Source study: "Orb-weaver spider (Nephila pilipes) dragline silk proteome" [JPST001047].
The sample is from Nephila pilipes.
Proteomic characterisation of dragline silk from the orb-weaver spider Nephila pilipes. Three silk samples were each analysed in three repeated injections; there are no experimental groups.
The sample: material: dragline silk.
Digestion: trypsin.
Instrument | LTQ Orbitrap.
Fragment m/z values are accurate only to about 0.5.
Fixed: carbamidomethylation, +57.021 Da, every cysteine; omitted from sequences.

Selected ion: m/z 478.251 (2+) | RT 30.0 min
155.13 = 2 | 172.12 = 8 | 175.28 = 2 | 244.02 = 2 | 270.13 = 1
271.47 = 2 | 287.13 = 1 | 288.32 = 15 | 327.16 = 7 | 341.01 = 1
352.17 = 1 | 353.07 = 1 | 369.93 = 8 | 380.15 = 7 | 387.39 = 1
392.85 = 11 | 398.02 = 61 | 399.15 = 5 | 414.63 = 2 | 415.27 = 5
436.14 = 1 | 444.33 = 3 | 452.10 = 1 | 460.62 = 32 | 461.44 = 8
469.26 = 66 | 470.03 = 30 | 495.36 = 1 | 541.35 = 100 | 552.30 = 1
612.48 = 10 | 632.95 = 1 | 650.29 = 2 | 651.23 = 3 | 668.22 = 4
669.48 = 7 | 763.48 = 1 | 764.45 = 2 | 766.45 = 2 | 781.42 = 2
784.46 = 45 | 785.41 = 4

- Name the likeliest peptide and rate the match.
  GNDGAPGVIR
Match confidence: high
Also possible: n/a

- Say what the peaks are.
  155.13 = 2 b2-NH3 | 172.12 = 8 b2 | 175.28 = 2 ? | 244.02 = 2 ? | 270.13 = 1 ?
271.47 = 2 y5++ | 287.13 = 1 ? | 288.32 = 15 y2 | 327.16 = 7 b4-NH3 | 341.01 = 1 ?
352.17 = 1 ? | 353.07 = 1 ? | 369.93 = 8 ? | 380.15 = 7 ? | 387.39 = 1 ?
392.85 = 11 y8++ | 398.02 = 61 ? | 399.15 = 5 ? | 414.63 = 2 ? | 415.27 = 5 b5
436.14 = 1 ? | 444.33 = 3 y4 | 452.10 = 1 ? | 460.62 = 32 ? | 461.44 = 8 ?
469.26 = 66 precursor-H2O++ | 470.03 = 30 ? | 495.36 = 1 ? | 541.35 = 100 y5 | 552.30 = 1 ?
612.48 = 10 y6 | 632.95 = 1 ? | 650.29 = 2 ? | 651.23 = 3 b8-NH3 | 668.22 = 4 b8
669.48 = 7 y7 | 763.48 = 1 ? | 764.45 = 2 ? | 766.45 = 2 ? | 781.42 = 2 b9
784.46 = 45 y8 | 785.41 = 4 y8 isotope

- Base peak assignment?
  The peak at m/z 541.35 comes from y5, that is, the last 5 residues (PGVIR), charge 1+.

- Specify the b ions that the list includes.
  b2, b5, b8 and b9.

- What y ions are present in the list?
  y2, y4, y5, y6, y7 and y8.

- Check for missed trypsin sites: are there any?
  Zero missed sites.